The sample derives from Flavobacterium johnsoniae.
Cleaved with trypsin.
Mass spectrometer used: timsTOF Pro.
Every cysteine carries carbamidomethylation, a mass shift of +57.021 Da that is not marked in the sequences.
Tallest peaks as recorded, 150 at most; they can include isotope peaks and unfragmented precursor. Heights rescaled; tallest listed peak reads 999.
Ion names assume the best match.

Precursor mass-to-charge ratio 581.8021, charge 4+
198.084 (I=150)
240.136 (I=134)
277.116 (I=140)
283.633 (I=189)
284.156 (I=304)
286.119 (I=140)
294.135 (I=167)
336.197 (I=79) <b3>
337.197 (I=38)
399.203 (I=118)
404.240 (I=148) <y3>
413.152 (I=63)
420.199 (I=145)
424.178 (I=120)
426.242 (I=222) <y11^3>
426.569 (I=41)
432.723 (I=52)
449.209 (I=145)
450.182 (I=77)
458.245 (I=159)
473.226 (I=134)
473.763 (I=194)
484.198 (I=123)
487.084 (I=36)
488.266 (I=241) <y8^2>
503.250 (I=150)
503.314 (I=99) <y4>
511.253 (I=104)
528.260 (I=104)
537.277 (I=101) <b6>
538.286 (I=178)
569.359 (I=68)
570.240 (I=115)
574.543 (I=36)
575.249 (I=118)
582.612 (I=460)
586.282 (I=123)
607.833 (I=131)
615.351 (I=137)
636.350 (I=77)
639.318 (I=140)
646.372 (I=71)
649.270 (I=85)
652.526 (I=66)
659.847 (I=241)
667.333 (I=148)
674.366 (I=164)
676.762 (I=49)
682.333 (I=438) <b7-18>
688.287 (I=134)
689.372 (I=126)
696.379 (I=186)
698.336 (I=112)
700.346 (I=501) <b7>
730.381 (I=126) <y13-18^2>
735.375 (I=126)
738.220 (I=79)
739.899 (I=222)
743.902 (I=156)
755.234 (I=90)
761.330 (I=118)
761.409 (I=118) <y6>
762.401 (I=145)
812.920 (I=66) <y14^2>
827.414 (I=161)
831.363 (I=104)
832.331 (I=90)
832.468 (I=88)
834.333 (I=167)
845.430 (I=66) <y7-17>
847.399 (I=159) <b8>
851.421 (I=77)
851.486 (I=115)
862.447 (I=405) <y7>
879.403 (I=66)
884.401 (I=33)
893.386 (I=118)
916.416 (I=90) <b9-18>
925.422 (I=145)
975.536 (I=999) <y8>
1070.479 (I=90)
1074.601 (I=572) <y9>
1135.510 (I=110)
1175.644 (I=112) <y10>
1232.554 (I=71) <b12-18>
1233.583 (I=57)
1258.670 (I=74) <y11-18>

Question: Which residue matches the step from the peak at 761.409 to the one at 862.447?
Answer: The gap is 101.038, which matches threonine (T), residue mass 101.048.

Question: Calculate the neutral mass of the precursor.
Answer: First m/z − 1.00728, then × 4: 2323.179 Da.

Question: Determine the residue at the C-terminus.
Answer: Lysine (K)

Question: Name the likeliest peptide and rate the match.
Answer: {"VVHGGSYFSNTTVITEEVKEK": "99%"}

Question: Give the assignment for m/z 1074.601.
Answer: You are looking at y9 at m/z 1074.601, which corresponds to the last 9 residues (VITEEVKEK), charge 1+.

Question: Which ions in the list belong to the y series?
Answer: y3, y4, y6, y7, y8, y9, y10, y11 and y14.

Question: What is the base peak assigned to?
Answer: m/z 975.536 is assigned as y8, that is, the last 8 residues (ITEEVKEK), charge 1+.